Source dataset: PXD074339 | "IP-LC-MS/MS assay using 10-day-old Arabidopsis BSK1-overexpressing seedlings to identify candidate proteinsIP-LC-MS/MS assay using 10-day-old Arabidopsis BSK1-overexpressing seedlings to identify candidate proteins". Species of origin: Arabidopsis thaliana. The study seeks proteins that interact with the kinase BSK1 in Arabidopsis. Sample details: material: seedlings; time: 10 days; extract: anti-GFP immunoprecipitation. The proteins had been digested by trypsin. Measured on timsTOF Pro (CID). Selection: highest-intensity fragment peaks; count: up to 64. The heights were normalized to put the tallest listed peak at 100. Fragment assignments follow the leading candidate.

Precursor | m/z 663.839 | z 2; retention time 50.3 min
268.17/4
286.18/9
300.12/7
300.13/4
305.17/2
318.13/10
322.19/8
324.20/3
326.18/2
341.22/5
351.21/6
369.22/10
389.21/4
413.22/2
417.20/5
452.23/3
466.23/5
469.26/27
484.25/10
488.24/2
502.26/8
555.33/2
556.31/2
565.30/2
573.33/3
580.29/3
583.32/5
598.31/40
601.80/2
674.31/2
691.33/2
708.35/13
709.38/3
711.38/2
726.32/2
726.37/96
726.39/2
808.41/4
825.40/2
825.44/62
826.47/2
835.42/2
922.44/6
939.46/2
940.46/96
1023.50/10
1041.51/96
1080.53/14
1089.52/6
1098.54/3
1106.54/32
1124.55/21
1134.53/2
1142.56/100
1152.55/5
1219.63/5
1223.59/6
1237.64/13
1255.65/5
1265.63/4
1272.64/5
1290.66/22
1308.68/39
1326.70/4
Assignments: 268.17 b3-H2O, 286.18 b3, 300.12 TTD-H2O internal, 305.17 y2-NH3, 318.13 TTD internal, 322.19 y2, 369.22 b4-H2O, 413.22 y6^2, 417.20 TTDV internal, 452.23 y3-NH3, 469.26 y3, 484.25 b5-H2O, 502.26 b5, 580.29 y4-H2O, 583.32 b6-H2O, 598.31 y4, 711.38 b7-H2O, 726.37 y5, 808.41 y6-NH3, 825.44 y6, 940.46 y7, 1023.50 y8-H2O, 1041.51 y8, 1124.55 y9-H2O, 1142.56 y9, 1237.64 y10-H2O, 1255.65 y10
Best hit: ALTTDVQEFFR (99%)
Mods: none
Elemental formula: C60H91N15O19
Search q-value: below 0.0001
Stretches of unproven order: F10-R11